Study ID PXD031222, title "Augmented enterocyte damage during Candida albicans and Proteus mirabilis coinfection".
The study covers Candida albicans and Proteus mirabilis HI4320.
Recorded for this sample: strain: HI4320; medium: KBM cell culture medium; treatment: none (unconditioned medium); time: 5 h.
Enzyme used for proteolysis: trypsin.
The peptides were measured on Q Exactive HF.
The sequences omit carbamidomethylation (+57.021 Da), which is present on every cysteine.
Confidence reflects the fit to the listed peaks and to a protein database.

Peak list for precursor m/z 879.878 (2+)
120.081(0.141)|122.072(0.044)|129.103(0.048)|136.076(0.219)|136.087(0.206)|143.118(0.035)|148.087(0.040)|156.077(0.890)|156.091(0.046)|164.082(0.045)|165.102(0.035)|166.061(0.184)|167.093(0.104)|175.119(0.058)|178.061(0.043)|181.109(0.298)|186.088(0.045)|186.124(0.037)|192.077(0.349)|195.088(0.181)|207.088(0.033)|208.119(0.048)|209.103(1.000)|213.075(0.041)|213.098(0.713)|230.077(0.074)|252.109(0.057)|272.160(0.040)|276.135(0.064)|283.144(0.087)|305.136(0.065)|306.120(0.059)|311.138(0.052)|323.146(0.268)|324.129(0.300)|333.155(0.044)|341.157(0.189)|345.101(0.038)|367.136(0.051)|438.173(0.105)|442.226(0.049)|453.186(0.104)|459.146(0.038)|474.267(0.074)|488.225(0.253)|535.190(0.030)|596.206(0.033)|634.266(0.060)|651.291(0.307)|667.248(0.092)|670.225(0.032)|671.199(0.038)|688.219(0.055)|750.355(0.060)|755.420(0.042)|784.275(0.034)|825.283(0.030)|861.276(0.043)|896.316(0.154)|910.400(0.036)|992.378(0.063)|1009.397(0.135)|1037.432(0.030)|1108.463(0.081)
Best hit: AHNDNDGGDLVYFQGH [confident, 99%]
Elemental formula: C75H103N23O27
Calculated mass: 1757.7394 Da
Share of listed intensity explained: 75%
Bonds covered: 11 of 15
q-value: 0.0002
Source protein: Pyruvate dehydrogenase E1 component (aceE, B4F0Y8)
Protein positions: 129-144
Organism: Proteus mirabilis
Observed mass: 1757.741 Da
Ion assignments: 120.081 [imm F] | 136.076 [imm Y] | 156.077 [y1] | 181.109 [a2] | 186.088 [QG internal] | 195.088 [y2-H2O] | 209.103 [b2] | 213.098 [y2] | 230.077 [ND internal] | 252.109 [HN internal] | 276.135 [FQ internal] | 283.144 [YF-CO internal] | 305.136 [b3-H2O] | 306.120 [b3-NH3] | 311.138 [YF internal] | 323.146 [b3] | 324.129 [y3-NH3] | 333.155 [FQG internal] | 341.157 [y3] | 345.101 [DND internal] | 367.136 [HND internal] | 438.173 [b4] | 459.146 [NDND internal] | 488.225 [y4] | 535.190 [b5-NH3] | 634.266 [y5-NH3] | 651.291 [y5] | 667.248 [b6] | 750.355 [y6] | 896.316 [b9] | 992.378 [b10-NH3] | 1009.397 [b10] | 1108.463 [b11]